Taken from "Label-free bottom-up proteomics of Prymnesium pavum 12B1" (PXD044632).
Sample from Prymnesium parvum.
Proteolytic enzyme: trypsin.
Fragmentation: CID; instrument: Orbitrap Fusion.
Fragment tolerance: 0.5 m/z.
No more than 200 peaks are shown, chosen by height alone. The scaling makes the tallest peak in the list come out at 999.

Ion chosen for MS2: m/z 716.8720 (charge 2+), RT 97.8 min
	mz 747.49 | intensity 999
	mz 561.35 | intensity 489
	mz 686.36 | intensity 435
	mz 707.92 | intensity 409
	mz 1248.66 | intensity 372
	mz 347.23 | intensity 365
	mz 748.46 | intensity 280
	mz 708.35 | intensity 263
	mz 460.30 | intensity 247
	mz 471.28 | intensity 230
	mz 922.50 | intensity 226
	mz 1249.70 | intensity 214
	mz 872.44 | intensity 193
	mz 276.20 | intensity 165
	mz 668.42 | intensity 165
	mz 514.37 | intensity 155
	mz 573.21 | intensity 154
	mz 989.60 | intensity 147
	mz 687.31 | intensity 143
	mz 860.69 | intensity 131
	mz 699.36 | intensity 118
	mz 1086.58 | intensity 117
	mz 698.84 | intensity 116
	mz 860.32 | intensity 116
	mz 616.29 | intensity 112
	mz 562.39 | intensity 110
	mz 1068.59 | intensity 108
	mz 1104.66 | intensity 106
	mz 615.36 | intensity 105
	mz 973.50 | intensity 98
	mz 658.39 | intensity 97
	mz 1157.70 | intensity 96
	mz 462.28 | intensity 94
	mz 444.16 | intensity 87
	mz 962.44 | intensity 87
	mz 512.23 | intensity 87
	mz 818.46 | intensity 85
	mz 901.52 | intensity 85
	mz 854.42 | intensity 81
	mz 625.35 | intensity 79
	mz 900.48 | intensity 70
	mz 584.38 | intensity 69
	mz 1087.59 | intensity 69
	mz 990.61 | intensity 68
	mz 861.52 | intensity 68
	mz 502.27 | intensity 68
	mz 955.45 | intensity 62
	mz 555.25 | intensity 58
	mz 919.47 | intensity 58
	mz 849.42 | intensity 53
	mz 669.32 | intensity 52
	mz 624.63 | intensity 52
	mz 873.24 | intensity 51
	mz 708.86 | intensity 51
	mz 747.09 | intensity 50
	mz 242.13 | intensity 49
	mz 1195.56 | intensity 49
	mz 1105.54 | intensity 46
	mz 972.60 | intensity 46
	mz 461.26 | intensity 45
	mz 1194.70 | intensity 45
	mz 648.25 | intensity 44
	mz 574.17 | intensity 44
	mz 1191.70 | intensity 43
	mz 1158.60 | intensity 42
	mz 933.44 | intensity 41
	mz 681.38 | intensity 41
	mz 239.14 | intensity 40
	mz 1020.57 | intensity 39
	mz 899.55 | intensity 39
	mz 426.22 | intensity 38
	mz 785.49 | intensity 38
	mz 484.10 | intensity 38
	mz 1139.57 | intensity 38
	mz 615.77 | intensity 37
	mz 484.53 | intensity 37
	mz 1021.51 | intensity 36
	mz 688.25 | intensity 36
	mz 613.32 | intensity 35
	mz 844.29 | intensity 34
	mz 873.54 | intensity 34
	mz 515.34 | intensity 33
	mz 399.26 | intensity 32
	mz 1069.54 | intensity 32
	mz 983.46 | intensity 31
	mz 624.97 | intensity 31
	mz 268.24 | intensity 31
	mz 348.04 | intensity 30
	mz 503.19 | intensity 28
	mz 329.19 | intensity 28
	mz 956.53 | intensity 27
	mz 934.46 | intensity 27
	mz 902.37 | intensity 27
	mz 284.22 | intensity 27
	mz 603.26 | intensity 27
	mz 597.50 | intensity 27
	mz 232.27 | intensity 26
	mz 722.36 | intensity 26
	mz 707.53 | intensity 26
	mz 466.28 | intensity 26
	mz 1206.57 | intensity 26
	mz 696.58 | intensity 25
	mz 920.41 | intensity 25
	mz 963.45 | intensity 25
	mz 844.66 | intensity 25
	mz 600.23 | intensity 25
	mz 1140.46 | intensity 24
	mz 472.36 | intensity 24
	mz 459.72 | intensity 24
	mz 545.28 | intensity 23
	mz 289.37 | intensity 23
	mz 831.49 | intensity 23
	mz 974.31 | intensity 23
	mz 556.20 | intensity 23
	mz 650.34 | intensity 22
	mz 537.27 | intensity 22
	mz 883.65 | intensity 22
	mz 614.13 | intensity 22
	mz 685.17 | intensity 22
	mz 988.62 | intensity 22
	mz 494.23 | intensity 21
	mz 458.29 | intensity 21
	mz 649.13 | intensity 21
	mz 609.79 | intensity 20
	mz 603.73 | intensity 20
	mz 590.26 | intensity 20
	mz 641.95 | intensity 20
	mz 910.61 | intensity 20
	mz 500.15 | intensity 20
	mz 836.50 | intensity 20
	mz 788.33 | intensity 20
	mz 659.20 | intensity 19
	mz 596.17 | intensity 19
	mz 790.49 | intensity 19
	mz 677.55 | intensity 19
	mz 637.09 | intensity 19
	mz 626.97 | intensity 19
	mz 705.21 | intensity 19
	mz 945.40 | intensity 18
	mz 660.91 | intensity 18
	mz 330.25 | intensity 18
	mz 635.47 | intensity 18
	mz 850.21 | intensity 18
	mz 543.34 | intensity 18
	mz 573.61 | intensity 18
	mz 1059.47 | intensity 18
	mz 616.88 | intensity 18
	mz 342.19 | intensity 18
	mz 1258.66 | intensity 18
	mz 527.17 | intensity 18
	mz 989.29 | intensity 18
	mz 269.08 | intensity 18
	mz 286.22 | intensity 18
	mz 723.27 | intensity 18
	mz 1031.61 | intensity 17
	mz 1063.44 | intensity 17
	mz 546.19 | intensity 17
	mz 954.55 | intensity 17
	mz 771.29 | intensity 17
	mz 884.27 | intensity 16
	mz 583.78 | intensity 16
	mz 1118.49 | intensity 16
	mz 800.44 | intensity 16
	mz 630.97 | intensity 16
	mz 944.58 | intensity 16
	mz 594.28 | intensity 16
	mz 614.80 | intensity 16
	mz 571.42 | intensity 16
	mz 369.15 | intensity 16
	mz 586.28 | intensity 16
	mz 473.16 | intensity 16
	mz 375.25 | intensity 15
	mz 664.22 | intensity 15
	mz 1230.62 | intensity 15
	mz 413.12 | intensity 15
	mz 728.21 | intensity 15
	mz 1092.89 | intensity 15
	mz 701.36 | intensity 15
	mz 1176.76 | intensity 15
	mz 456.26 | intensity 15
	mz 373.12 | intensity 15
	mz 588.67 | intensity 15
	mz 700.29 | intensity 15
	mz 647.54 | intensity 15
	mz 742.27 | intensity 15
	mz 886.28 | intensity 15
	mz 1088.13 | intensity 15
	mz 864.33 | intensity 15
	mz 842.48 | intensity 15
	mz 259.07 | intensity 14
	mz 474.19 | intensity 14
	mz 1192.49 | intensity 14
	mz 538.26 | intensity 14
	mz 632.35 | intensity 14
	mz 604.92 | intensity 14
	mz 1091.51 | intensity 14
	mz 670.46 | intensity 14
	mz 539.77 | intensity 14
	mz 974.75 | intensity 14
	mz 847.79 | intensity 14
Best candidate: AIGSDEIWTLATR [0.99]
Modifications: none; Bond coverage: 10 of 12; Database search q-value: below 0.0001; Taxon: Prymnesium parvum
Peak assignments: 276.20 = y2, 347.23 = y3, 460.30 = y4, 561.35 = y5, 747.49 = y6, 989.60 = y8, 1104.66 = y9, 1191.70 = y10, 1248.66 = y11, 242.13 = b3, 444.16 = b5, 573.21 = b6, 686.36 = b7, 872.44 = b8, 973.50 = b9, 1086.58 = b10, 1157.70 = b11, 426.22 = b5-H2O, 555.25 = b6-H2O, 668.42 = b7-H2O, 854.42 = b8-H2O, 955.45 = b9-H2O, 1068.59 = b10-H2O, 1139.57 = b11-H2O, 658.39 = a7, 707.92 = precursor-H2O++, 461.26 = y4 13C, 556.20 = b6-H2O 13C, 562.39 = y5 13C, 669.32 = b7-H2O 13C, 687.31 = b7 13C, 748.46 = y6 13C, 956.53 = b9-H2O 13C, 974.31 = b9 13C, 990.61 = y8 13C, 1069.54 = b10-H2O 13C, 1105.54 = y9 13C, 1140.46 = b11-H2O 13C, 1158.60 = b11 13C, 1249.70 = y11 13C